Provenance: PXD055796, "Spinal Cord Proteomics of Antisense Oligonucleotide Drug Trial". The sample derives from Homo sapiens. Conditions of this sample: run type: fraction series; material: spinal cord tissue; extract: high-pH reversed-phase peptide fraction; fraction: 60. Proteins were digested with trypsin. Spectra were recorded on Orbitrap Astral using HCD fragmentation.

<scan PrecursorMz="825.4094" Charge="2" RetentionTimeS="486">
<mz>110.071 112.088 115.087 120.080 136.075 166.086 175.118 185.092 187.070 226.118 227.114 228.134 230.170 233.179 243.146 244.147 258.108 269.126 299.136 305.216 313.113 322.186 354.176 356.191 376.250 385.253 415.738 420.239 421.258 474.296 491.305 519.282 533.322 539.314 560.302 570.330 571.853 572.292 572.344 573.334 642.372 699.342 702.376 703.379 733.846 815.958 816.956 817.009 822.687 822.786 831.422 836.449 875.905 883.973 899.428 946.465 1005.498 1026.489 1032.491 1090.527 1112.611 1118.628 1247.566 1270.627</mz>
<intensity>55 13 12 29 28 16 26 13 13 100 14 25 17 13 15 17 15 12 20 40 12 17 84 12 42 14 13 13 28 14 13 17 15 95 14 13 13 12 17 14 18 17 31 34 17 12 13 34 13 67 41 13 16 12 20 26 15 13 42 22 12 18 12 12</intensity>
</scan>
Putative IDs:
- (+304.21)-AYYENSPQQVF [high, 99%]
Mods: a TMTpro tag on the N-terminus; Elemental formula: C70[13C]7H109N15[15N]2O23; Intensity explained: 32%; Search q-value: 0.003; Neutral mass: 1648.804 Da; Order not shown by the fragments: N5-S6, P7-V10
Peak assignments:
120.080  F immonium
136.075  Y immonium
166.086  y1
299.136  int(NSP)
305.216  intact tag
354.176  int(PQQ)
356.191  int(QQV)
376.250  b1
539.314  b2
702.376  b3
831.422  b4
1032.491  b6